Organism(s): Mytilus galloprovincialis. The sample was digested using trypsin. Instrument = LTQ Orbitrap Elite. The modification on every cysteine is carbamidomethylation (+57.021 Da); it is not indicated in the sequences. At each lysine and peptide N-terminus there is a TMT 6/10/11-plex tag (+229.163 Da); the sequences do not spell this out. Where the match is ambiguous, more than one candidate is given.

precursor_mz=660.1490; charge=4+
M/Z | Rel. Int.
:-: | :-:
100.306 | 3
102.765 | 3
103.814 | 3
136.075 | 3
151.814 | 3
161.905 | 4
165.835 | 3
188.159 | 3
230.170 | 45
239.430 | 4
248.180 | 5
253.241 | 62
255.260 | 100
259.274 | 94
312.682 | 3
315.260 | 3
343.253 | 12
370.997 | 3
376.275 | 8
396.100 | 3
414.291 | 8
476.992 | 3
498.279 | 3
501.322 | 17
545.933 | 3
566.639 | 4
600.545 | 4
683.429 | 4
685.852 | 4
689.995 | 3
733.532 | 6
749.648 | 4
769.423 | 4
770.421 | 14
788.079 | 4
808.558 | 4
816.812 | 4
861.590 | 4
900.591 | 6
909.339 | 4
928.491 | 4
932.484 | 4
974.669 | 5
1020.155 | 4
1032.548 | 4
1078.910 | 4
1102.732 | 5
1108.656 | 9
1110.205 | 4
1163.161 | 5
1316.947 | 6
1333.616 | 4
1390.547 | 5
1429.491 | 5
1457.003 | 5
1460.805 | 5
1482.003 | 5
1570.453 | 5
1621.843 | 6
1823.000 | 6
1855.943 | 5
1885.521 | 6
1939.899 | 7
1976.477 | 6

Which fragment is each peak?
immonium Y = 136.08; cleaved tag = 230.17; a1 = 315.26; b1 = 343.25; y1 = 376.28; b2 = 414.29; b3 = 501.32; y2 = 733.53; b6 = 770.42; y3 = 861.59; b8 = 928.49; y4 = 974.67; y5 = 1102.73

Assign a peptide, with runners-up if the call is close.
LASPGDASSKYQIQKK 99%

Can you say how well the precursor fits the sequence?
The error is -0.1 ppm, given a calculated m/z of 660.1491.

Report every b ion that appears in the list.
b1, b2, b3, b6 and b8.

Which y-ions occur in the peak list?
y1, y2, y3, y4 and y5.